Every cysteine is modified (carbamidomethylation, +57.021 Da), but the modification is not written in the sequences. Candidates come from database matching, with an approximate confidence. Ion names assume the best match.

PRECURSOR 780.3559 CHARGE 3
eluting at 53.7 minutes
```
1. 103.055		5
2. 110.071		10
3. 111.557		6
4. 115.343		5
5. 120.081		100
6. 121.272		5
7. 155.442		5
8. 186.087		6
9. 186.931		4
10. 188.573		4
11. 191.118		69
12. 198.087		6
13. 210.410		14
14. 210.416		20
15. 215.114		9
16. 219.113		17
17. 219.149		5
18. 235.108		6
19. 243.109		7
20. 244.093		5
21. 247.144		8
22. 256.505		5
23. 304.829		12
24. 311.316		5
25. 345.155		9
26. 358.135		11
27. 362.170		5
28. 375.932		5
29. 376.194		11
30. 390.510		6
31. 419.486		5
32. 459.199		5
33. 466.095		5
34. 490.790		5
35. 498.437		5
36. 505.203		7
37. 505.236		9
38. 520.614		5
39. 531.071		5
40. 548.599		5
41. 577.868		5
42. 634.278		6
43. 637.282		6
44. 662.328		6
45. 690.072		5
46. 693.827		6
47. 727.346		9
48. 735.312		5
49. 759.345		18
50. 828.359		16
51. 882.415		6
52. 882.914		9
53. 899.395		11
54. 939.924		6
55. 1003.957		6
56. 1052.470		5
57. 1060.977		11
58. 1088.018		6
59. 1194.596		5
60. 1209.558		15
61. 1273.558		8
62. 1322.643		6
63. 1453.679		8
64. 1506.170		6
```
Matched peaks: 376.194 (y4), 505.236 (y5), 634.278 (y6), 828.359 (y8), 899.395 (y9), 1273.558 (y13), 637.282 (y13^2+), 693.827 (y14^2+), 759.345 (y15^2+), 882.415 (y17^2+), 939.924 (y18^2+), 1003.957 (y20^2+), 1060.977 (y22^2+), 219.113 (b2), 215.114 (y2-NH3), 1209.558 (y13-CH4SO), 1322.643 (y14-CH4SO), 1453.679 (y15-CH4SO), 727.346 (y15-CH4SO^2+), 1052.470 (y22-NH3^2+), 191.118 (a2), 186.087 (internal GGA), 219.149 (internal FV-CO), 243.109 (internal GGGA), 244.093 (internal GAD), 247.144 (internal FV), 362.170 (internal DFV), 110.071 (immonium H), 120.081 (immonium F), 882.914 (y17^2+ iso1)
Best match: AFGGGADFVMLGGM(+15.99)LAGHEESGGR - firm
Molecular formula: C99H151N29O33S2 | Calculated mass: 2338.0471 Da | Precursor mass error: -0.5 ppm | Share of listed intensity explained: 65% | Backbone bonds with an ion: 12 of 23 | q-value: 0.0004 | Protein: GMP reductase (guaC, Q8X984) | Location: 231-254 | Order not shown by the fragments: A1-F2, G5-A6, F8-V9, G12-L15, G17-H18, S21-R24

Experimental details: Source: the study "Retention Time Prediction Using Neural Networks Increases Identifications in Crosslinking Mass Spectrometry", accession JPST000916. Sample species: Escherichia coli. E. coli K-12 lysate SEC-fractionated, crosslinked with DSS, pooled, reduced/alkylated, LysC/trypsin digested, SCX and hSAX fractionated; nano-RP C18 50 cm LC, Q Exactive HF (or Fusion Lumos), top10 stepped-HCD, precursors z=3-6. The sample: strain: K-12 BW25113; material: cell lysate (soluble high molecular weight proteome); treatment: crosslinked with disuccinimidyl suberate; extract: SEC fractions pooled, SCX and hSAX fractionation; fraction: SCX 18, hSAX 10. The proteins underwent trypsin digestion.